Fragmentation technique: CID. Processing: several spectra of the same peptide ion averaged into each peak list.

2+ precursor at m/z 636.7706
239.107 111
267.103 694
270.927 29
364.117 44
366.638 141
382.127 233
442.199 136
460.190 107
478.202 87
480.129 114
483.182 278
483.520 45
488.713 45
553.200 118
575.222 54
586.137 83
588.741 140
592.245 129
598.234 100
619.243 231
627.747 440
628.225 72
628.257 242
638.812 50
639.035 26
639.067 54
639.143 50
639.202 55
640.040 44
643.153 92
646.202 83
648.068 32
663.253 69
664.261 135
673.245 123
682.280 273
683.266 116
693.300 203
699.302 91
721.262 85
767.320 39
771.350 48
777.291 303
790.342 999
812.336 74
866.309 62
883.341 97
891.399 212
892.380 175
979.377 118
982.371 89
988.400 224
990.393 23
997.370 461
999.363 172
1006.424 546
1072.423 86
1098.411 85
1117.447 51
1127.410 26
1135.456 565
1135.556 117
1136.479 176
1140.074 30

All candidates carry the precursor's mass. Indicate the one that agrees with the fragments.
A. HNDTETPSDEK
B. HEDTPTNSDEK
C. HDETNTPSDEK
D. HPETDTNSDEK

The answer is B.

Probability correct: 99%
Annotation: y4 (478.202), y5 (592.245), y6 (693.300), y7 (790.342), y8 (891.399), y9 (1006.424), y10 (1135.456), b2 (267.103), b3 (382.127), b4 (483.182), b9 (997.370), y4-H2O (460.190), y5-NH3 (575.222), y9-H2O (988.400), y10-H2O (1117.447), b3-H2O (364.117), b6-H2O (663.253), b7-H2O (777.291), b9-H2O (979.377), a2 (239.107), precursor-H2O²⁺ (627.747), precursor-NH3²⁺ (628.257), y10 M+1 (1136.479)